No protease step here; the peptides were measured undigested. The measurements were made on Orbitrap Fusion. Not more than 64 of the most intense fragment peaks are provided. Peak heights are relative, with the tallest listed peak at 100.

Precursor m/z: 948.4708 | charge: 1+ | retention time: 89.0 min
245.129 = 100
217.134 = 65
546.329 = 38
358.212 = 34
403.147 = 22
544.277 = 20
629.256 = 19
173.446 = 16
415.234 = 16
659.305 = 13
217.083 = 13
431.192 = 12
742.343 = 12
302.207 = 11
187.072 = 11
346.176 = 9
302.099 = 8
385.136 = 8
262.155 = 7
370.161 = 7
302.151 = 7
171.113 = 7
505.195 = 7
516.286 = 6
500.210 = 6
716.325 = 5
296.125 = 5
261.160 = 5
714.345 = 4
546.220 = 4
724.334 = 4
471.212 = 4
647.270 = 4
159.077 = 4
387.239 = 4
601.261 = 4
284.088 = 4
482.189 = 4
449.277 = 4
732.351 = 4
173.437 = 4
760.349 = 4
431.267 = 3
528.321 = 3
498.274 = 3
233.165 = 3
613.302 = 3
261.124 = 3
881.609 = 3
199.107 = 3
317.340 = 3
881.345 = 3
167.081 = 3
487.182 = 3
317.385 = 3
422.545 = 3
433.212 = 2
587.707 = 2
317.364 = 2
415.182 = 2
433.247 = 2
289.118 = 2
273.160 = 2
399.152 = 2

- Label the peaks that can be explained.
  y3 = 302.207; y4 = 449.277; y5 = 546.329; b2 = 187.072; b3 = 302.099; b4 = 403.147; b6 = 647.270; b7 = 760.349; y2-H2O = 171.113; y4-H2O = 431.267; b4-H2O = 385.136; b5-H2O = 482.189; b6-H2O = 629.256; b7-H2O = 742.343; a2 = 159.077; internal TPF = 346.176; internal PFL = 358.212; internal PFLG = 415.234

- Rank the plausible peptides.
  GEDTPFLGI 99%

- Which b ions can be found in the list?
  b2, b3, b4, b6 and b7.